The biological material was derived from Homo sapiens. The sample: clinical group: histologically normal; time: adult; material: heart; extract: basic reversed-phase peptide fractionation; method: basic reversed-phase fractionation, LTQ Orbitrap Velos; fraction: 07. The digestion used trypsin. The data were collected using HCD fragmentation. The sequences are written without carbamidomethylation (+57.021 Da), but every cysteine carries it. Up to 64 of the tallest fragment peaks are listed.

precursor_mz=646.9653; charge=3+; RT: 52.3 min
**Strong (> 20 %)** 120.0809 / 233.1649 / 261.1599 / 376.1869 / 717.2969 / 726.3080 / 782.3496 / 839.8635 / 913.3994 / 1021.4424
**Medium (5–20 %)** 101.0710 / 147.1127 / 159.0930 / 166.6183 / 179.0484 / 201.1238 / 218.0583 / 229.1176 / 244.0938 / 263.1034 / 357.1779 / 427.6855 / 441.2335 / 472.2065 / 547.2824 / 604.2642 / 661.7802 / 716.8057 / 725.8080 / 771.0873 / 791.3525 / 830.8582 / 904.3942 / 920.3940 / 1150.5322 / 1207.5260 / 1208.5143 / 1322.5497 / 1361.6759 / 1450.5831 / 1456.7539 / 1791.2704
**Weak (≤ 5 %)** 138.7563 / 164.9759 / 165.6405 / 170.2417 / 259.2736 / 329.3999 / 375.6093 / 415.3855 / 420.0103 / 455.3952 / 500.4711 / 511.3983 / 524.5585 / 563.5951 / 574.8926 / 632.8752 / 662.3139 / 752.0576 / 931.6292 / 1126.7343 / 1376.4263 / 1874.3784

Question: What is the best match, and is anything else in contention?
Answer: {"IFDLQDWTQ[+0.9840]EDERDK": "near certain, 99%"}

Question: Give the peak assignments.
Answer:
  839.86 y13++
  233.16 a2
  913.40 y14++
  120.08 immonium F
  1021.44 y8
  376.19 b3
  261.16 b2
  717.30 y11-NH3++
  726.31 y11++ isotope
  782.35 y12++
  725.81 y11++
  661.78 y10++
  1207.53 y9
  1322.55 y10
  920.39 y7
  791.35 y6
  201.12 internal-DL-CO
  147.11 y1
  830.86 b13-NH3++
  229.12 internal-DL
  547.28 y4
  244.09 internal-QD
  716.81 y11-H2O++
  604.26 y9++
  263.10 internal-FD
  357.18 internal-DLQ
  101.07 immonium Q
  904.39 y14-H2O++
  159.09 immonium W
  472.21 internal-DLQD
  662.31 y5